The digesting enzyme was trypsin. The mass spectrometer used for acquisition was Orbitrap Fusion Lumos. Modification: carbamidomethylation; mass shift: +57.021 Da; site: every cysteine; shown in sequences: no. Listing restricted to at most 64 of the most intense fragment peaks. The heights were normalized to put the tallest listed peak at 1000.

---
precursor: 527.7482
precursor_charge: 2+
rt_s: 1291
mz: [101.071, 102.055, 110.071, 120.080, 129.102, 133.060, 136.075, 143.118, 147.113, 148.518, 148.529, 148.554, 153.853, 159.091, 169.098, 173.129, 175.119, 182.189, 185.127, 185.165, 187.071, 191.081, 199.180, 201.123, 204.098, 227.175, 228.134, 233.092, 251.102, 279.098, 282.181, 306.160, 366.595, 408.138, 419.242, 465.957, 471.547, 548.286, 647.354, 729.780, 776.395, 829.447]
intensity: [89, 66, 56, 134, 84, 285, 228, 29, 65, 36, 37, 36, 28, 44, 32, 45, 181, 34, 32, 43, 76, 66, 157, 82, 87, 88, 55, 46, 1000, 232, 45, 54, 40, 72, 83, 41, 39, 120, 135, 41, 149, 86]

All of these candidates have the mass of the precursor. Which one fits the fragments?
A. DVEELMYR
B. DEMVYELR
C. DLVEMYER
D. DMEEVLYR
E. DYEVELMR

Option E: DYEVELMR.

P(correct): 0.99
Annotated peaks:
* 251.102 = a2
* 279.098 = b2
* 136.075 = Y immonium
* 175.119 = y1
* 776.395 = y6
* 647.354 = y5
* 548.286 = y4
* 419.242 = y3
* 408.138 = b3
* 102.055 = E immonium
* 306.160 = y2